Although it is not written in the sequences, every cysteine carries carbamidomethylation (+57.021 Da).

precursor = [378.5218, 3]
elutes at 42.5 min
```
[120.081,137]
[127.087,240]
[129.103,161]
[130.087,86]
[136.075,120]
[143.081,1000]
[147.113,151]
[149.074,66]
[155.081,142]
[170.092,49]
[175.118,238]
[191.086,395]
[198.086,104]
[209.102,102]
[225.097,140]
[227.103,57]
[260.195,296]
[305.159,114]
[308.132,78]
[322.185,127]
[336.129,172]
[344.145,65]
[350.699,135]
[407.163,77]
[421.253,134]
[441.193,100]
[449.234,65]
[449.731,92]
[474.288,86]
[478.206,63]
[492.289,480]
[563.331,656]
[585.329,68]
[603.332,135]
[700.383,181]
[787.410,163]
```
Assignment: SMQSHAAVFR (confidence 0.99)
Calculated mass: 1132.5448 Da | Precursor mass error: -1.0 ppm | Explained intensity: 64% | Cleavages seen: 7 of 9 | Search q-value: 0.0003 | Protein's organism: Rattus norvegicus | Order not shown by the fragments: S1-Q3
Labelled peaks:
| m/z | ion |
|---|---|
| 120.081 | immonium F |
| 143.081 | int(AA) |
| 175.118 | y1 |
| 191.086 | a2 |
| 209.102 | int(HA) |
| 225.097 | int(SH) |
| 305.159 | y2-NH3 |
| 322.185 | y2 |
| 350.699 | y6++ |
| 421.253 | y3 |
| 449.234 | y8-H2O++ |
| 449.731 | y8-NH3++ |
| 492.289 | y4 |
| 563.331 | y5 |
| 700.383 | y6 |
| 787.410 | y7 |

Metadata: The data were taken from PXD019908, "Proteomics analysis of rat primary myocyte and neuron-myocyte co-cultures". Organism(s): Rattus norvegicus. Sample details: material: neonatal cardiomyocyte and sympathetic neuron co-culture cells; treatment: co-culture with sympathetic stellate neurons. Digestion: trypsin. The instrument in this experiment was Q Exactive.